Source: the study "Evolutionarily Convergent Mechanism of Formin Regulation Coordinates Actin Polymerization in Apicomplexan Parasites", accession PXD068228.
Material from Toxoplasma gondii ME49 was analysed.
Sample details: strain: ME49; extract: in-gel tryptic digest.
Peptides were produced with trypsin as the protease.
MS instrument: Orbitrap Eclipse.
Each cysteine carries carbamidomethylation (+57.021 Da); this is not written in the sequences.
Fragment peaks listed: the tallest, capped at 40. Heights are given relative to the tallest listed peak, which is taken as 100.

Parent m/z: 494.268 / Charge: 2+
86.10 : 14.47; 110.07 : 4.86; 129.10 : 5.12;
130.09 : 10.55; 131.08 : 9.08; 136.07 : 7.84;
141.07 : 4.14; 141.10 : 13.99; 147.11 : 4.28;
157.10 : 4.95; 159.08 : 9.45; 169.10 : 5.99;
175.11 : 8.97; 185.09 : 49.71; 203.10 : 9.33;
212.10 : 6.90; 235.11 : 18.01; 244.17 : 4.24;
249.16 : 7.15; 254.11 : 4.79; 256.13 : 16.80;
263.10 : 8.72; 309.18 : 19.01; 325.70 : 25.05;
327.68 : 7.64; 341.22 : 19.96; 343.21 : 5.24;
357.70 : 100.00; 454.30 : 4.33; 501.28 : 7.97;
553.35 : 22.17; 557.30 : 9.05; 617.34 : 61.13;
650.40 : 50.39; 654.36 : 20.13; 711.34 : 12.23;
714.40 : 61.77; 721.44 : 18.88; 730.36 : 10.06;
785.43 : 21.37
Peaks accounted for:
m/z 617.34: y5+
m/z 309.18: y5++
m/z 714.40: y6+
m/z 357.70: y6++
m/z 785.43: y7+
m/z 203.10: b2+
m/z 553.35: y5-CH4SO+
m/z 650.40: y6-CH4SO+
m/z 325.70: y6-CH4SO++
m/z 721.44: y7-CH4SO+
m/z 185.09: b2-H2O+
m/z 256.13: b3-H2O+
m/z 175.11: a2+
m/z 141.10: int(AP-CO)
m/z 169.10: int(AP)
ID: TTAPPVM(ox)VR
Confidence: high, 90%
PTMs: oxidation on M7 | Monoisotopic mass: 986.5219 Da | Backbone bonds with an ion: 3 of 8 | Source protein: Trypsin domain-containing protein (TGME49_262920, S8F4S0) | Species: Toxoplasma gondii | Neutral mass: 986.521 Da